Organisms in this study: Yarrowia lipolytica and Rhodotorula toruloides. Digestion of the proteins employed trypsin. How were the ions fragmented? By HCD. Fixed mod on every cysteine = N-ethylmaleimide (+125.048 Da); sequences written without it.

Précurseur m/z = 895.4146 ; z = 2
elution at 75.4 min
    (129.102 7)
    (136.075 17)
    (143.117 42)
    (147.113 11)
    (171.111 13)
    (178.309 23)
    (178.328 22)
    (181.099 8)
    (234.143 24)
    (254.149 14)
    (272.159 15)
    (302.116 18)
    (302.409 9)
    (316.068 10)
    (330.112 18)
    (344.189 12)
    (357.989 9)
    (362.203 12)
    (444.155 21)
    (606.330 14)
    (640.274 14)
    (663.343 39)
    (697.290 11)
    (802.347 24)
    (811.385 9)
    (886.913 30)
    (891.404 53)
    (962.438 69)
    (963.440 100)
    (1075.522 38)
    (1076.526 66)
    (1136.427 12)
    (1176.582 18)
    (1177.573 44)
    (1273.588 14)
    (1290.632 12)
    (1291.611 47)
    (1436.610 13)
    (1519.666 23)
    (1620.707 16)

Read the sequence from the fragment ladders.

The precursor ion at m/z 895.4146 carries charge 2+, so its neutral mass is 1788.815 Da.

y series, C-terminal residue first, counted from water plus a proton (19.018):
y1 147.113: +128.095 = K
y2 234.143: +87.030 = S
y3 362.203: +128.060 = Q
y5 606.330: +244.127 = a gap, perhaps F + P, or L/I + M
y6 663.343: +57.013 = G
y7 891.404: +228.061 = C(+125.05)
y8 962.438: +71.034 = A
y9 1075.522: +113.084 = L/I
y10 1176.582: +101.060 = T
y11 1290.632: +114.050 = N
From the last y ion up to MH+: 499.19 = unidentified residues

Take a proton (1.007) as the start and read the b series from the N-terminus:
b2 171.111: +170.104 = a gap, perhaps A + V, or G + L/I
b3 272.159: +101.048 = T

Joining the ladders at b 272.159 and y 1290.632: 228.04 = C(+125.05)

Partial sequence: [170.104]TCNTLACG[244.127]QSK. L is written for L/I.

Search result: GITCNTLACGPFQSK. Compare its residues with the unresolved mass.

170.104 Da is GI, whose residues add up to 170.106.
244.127 Da is PF, whose residues add up to 244.121.
The whole peptide comes to 1788.817 Da, against 1788.815 measured.

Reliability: 0.99
Explained peaks:
147.113 y1
234.143 y2
362.203 y3
606.330 y5
663.343 y6
891.404 y7
962.438 y8
1075.522 y9
1176.582 y10
1290.632 y11
171.111 b2
272.159 b3
129.102 y1-H2O
344.189 y3-H2O
1273.588 y11-NH3
254.149 b3-H2O
697.290 b6-H2O
143.117 a2
886.913 parent-NH3²⁺
302.116 int(TC-CO)
330.112 int(TC)
444.155 int(TCN)